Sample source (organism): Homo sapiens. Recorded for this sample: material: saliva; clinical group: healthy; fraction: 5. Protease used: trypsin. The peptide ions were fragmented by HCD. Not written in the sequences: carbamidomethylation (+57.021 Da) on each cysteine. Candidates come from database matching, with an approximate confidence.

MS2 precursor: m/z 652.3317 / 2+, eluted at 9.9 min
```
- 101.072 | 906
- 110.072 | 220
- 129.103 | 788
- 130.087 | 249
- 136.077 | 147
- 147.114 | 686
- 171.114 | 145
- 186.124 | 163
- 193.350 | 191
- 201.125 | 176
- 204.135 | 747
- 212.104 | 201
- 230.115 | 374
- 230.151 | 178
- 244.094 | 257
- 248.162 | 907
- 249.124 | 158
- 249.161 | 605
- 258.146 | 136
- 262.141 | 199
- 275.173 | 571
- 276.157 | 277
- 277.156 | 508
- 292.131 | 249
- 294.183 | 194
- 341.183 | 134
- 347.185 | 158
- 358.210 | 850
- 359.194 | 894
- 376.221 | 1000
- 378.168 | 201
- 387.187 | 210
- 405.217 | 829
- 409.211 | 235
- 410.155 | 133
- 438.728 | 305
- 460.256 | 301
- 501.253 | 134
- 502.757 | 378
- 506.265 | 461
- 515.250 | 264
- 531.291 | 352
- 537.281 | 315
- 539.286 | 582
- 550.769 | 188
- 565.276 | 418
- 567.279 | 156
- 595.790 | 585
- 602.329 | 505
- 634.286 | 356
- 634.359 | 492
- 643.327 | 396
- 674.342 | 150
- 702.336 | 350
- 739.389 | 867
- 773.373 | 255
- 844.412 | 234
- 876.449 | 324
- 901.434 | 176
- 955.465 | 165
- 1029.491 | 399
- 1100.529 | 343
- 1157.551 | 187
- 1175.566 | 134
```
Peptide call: LGQ(+0.98)GAHHAAGQAGK - almost certain
PTMs: deamidation on Q3 | Calculated monoisotopic mass: 1302.6429 Da | Intensity explained: 53% | Cleavages seen: 12 of 13 | From protein: Suprabasin (SBSN, Q6UWP8) | Position in protein: 512-525 | Order not shown by the fragments: G4-A5
Fragment annotation:
* 147.11 = y1
* 204.14 = y2
* 275.17 = y3
* 460.26 = y5
* 531.29 = y6
* 602.33 = y7
* 739.39 = y8
* 876.45 = y9
* 438.73 = y9^2
* 502.76 = y11^2
* 567.28 = y12^2
* 595.79 = y13^2
* 171.11 = b2
* 565.28 = b6
* 702.34 = b7
* 773.37 = b8
* 387.19 = b8^2
* 844.41 = b9
* 901.43 = b10
* 1029.49 = b11
* 515.25 = b11^2
* 1100.53 = b12
* 550.77 = b12^2
* 1157.55 = b13
* 129.10 = y1-18
* 130.09 = y1-17
* 186.12 = y2-18
* 258.15 = y3-17
* 537.28 = a6
* 674.34 = a7
* 643.33 = parent-18^2
* 244.09 = internal GQ(+0.98)G
* 101.07 = Imm-Q
* 110.07 = Imm-H